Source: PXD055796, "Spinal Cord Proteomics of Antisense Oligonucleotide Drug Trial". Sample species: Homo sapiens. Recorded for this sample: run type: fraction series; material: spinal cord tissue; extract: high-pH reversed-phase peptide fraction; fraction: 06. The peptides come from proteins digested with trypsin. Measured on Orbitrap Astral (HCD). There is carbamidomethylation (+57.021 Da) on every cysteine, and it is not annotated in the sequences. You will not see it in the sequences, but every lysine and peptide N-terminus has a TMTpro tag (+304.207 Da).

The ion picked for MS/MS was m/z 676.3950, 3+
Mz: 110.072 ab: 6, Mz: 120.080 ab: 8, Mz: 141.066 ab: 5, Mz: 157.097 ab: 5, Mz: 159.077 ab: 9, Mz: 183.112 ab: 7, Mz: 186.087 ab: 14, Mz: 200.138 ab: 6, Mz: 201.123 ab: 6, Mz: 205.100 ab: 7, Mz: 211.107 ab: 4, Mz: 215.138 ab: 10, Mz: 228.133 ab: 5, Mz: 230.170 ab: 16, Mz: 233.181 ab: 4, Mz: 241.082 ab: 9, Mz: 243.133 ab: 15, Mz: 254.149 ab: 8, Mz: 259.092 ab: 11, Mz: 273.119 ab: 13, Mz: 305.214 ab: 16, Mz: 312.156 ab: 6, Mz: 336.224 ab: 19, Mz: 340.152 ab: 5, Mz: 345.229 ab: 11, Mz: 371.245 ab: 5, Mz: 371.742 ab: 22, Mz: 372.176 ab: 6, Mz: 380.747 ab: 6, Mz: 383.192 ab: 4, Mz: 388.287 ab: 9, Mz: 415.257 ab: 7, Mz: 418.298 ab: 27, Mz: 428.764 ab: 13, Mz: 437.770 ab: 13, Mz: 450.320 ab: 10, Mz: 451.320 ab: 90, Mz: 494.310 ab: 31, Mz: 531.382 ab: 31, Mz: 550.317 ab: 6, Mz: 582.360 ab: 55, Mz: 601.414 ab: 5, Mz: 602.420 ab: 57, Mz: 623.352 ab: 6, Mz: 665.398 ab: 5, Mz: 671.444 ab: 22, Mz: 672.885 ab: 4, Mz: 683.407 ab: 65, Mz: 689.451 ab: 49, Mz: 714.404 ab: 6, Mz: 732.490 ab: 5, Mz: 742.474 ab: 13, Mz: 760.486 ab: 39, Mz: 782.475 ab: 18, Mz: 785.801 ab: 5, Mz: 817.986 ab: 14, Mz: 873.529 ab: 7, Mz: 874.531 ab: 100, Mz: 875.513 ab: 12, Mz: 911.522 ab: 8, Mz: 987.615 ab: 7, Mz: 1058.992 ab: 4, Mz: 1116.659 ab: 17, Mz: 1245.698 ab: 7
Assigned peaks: 451.320 y_1 | 582.360 y_2 | 683.407 y_3 | 782.475 y_4 | 911.522 y_5 | 418.298 b_1 | 531.382 b_2 | 602.420 b_3 | 689.451 b_4 | 760.486 b_5 | 874.531 b_6 | 987.615 b_7 | 1116.659 b_8 | 1245.698 b_9 | 665.398 y_3-H2O | 671.444 b_4-H2O | 742.474 b_5-H2O | 732.490 a_5 | 141.066 internal AS-H2O | 159.077 internal AS | 183.112 internal VT-H2O | 186.087 internal AN | 200.138 internal NL-CO | 201.123 internal VT | 215.138 internal LE-CO | 228.133 internal NL | 241.082 internal EE-H2O | 243.133 internal LE | 259.092 internal EE | 273.119 internal SAN | 372.176 internal LEE | 305.214 whole tag
Sequence: LLASANLEEVTMK
Assignment confidence: confident, 99%
Molecular formula: C77[13C]14H157N17[15N]4O27S; Source protein: Protein DEK (DEK, P35659); Location: 332-344; Species: Homo sapiens